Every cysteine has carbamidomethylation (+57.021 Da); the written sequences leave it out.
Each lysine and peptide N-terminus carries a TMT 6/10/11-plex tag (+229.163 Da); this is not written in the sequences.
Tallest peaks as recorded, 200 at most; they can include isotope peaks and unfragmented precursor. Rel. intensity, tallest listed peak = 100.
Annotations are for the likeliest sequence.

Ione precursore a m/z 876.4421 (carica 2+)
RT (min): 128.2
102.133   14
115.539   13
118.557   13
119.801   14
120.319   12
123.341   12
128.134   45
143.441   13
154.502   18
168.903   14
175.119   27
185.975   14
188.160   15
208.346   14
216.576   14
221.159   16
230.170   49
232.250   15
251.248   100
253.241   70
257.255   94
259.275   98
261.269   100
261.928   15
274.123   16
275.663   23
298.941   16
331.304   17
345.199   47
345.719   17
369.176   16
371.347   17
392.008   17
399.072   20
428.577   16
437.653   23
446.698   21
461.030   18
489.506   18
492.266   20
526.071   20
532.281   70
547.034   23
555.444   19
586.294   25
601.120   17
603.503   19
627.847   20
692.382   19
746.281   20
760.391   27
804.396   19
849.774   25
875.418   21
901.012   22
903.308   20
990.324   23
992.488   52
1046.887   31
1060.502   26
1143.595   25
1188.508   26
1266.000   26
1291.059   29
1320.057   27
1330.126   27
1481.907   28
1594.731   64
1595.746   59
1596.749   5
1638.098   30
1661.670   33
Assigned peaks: 175.119 y1; 532.281 y5; 760.391 y7; 1060.502 y10; 345.199 b1; 492.266 b2; 692.382 b4; 992.488 b7; 230.170 intact tag; 128.134 reporter ion
Likeliest peptide: DFLSNADIDSGNVR
Confidence: 90%
Modified residues: only the fixed ones
Chemical formula: C71[13C]4H119N20[15N]O27
Calculated monoisotopic mass: 1750.8689 Da
Error: +0.4 ppm

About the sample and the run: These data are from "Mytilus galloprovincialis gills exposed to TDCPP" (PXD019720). The sample comes from Mytilus galloprovincialis. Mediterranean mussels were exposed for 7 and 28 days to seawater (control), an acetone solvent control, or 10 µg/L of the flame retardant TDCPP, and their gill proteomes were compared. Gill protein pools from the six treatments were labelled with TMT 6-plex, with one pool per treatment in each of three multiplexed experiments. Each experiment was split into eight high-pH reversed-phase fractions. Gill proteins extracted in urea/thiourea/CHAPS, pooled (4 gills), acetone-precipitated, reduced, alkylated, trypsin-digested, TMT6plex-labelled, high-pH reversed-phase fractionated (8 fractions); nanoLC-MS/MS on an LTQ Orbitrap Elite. The sample: run type: fraction series; material: gills; mixed conditions: control, solvent control (acetone) and TDCPP 10 µg/L at 7 and 28 days; extract: high pH reversed-phase peptide fraction; fraction: fraction 3. Proteolysis: trypsin. Data acquired on LTQ Orbitrap Elite.